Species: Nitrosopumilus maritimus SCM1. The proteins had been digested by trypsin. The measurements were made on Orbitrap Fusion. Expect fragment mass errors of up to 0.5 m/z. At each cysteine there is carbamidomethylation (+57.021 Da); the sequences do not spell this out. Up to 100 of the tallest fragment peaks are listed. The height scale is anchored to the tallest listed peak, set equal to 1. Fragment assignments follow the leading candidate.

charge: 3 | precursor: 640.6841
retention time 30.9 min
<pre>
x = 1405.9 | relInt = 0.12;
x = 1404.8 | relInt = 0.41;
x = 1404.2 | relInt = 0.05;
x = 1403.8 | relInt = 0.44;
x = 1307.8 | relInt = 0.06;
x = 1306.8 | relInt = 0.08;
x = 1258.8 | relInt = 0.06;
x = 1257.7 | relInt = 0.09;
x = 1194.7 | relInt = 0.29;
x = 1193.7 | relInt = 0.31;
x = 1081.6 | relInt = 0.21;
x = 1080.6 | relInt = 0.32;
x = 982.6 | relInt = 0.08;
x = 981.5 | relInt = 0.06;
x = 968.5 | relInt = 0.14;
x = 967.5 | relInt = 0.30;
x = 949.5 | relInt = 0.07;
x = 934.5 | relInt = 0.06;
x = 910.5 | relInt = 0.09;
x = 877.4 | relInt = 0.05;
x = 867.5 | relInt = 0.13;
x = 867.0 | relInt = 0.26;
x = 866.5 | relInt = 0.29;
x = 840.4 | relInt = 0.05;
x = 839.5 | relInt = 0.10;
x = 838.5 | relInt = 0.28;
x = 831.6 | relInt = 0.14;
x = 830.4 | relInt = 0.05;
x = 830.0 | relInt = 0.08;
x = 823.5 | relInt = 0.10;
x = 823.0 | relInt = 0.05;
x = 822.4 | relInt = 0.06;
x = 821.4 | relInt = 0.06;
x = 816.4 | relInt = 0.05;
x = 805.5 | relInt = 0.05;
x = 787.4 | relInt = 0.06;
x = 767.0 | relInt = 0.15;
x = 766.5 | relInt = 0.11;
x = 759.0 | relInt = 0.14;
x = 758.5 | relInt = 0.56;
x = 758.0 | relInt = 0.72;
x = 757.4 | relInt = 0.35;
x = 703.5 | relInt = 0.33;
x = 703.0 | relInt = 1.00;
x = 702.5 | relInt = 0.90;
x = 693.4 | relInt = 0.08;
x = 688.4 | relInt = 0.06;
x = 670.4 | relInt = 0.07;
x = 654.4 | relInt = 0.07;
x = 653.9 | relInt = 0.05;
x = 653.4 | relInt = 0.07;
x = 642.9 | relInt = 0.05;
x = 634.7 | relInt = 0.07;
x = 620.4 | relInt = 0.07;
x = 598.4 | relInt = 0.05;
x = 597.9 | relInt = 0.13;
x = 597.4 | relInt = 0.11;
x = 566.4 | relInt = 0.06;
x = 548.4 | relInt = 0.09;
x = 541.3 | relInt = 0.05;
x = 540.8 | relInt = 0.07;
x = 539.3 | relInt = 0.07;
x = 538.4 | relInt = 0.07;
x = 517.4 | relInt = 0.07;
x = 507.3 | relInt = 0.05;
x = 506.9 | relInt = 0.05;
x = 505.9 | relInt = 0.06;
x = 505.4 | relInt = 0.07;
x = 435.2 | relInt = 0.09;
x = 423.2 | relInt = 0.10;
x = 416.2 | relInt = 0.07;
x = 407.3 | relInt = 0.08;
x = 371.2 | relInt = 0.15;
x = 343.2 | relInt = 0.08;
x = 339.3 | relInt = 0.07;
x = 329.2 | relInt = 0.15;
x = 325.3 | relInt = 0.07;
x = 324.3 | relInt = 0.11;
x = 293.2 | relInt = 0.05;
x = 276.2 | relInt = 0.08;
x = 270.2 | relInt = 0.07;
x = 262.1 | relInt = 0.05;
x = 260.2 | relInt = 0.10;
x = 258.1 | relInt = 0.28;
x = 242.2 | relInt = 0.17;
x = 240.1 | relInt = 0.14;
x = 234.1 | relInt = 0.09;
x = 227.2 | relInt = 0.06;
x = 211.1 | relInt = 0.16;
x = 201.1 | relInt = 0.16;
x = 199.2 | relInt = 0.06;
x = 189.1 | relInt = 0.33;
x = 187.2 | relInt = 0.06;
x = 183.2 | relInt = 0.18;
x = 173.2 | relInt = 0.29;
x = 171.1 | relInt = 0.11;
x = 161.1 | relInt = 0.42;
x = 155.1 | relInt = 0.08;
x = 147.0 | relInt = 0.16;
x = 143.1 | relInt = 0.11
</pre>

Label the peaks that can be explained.
- 147.0: y1
- 161.1: a2
- 171.1: b2-H2O
- 189.1: b2
- 242.2: y2-H2O
- 258.1: b3-H2O
- 260.2: y2
- 276.2: b3
- 371.2: b4-H2O
- 423.2: y3
- 517.4: b5
- 538.4: y4
- 540.8: y9(2+)
- 597.4: y10(2+) or b6-NH3
- 653.4: y5
- 653.9: y11(2+)
- 693.4: y12-H2O(2+)
- 702.5: y12(2+)
- 757.4: y13-H2O(2+)
- 766.5: y13(2+)
- 821.4: y7-NH3
- 823.0: y14(2+)
- 838.5: y7
- 839.5: y7 isotope
- 866.5: y15(2+)
- 949.5: y8-H2O
- 967.5: y8
- 968.5: y8 isotope
- 1080.6: y9
- 1081.6: y9 isotope
- 1193.7: y10
- 1194.7: y10 isotope
- 1306.8: y11
- 1307.8: y11 isotope
- 1403.8: y12

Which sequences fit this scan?
TSSIQPILLEGKDDYIK
Est. probability: 0.99

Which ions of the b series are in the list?
b2, b3 and b5.

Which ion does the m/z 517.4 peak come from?
The ion b5 gives the peak at m/z 517.4; it corresponds to the first 5 residues (TSSIQ), charge 1+.

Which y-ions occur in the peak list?
y1, y2, y3, y4, y5, y7, y8, y9, y10, y11, y12, y13, y14 and y15.

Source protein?
Transcriptional regulator, RpiR family (Nmar_0167, A9A1U2), residues 238 to 254.